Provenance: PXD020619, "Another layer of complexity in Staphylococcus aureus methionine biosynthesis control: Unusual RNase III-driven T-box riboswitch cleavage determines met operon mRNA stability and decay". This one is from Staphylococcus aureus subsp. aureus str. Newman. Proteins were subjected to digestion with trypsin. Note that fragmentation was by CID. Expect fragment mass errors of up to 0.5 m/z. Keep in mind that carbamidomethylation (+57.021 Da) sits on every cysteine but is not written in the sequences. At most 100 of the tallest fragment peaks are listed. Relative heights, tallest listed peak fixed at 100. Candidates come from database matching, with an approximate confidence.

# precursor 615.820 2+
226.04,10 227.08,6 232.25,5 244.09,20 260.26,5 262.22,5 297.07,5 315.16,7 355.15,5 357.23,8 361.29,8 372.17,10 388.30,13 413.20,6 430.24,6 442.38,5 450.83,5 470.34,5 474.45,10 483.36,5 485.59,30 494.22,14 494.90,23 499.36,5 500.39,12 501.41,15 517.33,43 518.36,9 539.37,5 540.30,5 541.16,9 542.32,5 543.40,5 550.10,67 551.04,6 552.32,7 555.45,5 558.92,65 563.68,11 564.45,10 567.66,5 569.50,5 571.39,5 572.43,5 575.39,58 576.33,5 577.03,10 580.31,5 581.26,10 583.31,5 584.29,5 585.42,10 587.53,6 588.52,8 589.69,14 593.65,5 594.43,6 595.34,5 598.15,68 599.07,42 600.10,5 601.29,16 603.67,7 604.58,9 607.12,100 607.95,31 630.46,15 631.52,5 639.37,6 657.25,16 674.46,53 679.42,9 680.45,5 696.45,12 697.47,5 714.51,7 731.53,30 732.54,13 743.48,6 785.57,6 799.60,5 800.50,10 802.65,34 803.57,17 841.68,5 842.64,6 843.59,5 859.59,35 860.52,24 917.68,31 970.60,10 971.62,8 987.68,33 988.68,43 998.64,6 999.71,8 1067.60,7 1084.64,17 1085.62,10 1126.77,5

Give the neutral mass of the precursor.
Take the m/z, subtract 1.00728, multiply what remains by 2, and you get 1229.625 Da.

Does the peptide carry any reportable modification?
No modifications to list.

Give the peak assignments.
- y2, 260.26
- y3, 388.30
- y4, 517.33
- y5, 630.46
- y6, 731.53
- y7, 859.59
- y8, 987.68
- y9++, 558.92
- b2, 244.09
- b3, 372.17
- b5, 601.29
- b9, 1084.64
- y4-H2O, 499.36
- y7-NH3, 842.64
- y8-NH3, 970.60
- b3-NH3, 355.15
- b4-NH3, 483.36
- b5-H2O, 583.31
- b5-NH3, 584.29
- b6-H2O, 696.45
- b9-NH3, 1067.60
- b4 or y4-NH3, 500.39
- prec-H2O++, 607.12
- y4 M+1, 518.36
- y5 M+1, 631.52
- y6 M+1, 732.54
- y7 M+1, 860.52
- b9 M+1, 1085.62

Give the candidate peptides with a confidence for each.
NEQQTIEQIK
Confidence: 0.99

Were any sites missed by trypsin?
It has none.